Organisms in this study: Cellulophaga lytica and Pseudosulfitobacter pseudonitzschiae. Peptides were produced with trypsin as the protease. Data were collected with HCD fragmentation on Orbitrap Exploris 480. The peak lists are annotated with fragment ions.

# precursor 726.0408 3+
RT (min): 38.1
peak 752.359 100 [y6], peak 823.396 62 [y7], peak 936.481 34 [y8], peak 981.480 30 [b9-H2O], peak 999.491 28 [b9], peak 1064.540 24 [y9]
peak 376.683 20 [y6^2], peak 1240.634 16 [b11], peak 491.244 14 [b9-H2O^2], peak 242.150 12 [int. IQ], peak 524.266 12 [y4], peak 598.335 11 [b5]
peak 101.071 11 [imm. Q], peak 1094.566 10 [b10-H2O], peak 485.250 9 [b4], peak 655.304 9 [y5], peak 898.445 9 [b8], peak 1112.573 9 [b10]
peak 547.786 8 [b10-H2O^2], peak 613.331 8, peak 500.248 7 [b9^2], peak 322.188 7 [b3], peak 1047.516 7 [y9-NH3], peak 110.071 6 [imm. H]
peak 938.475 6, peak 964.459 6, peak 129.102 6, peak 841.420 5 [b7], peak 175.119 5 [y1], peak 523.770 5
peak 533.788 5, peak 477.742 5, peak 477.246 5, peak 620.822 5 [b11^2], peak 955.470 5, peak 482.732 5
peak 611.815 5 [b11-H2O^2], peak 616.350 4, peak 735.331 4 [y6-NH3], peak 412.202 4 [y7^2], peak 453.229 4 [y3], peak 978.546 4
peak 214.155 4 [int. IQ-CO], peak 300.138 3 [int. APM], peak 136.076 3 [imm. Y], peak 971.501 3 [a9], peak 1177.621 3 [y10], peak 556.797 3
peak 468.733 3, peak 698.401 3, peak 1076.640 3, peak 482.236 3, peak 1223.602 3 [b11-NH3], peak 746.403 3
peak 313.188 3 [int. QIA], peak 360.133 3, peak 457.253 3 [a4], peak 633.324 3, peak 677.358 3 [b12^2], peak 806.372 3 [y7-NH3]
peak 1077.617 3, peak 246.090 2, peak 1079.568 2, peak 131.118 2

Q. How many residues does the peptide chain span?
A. Peptide length = 19 residues.

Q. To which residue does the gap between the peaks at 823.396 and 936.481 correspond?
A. The gap amounts to 113.085; the matching residue is leucine or isoleucine (L/I) at residue mass 113.084.

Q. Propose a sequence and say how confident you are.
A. LAHYIENGTIQIAPMAFMR, probability 99%

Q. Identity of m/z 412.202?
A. At m/z 412.202 the ion is y7^2, which denotes the last 7 residues (APMAFMR), charge 2+.

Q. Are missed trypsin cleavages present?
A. No.

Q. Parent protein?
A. PhoH-like protein (Celly_3197, F0REJ9, Cellulophaga lytica), residues 202 to 220.

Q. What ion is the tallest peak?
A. For m/z 752.359, the assignment is y6: the last 6 residues (PMAFMR), charge 1+.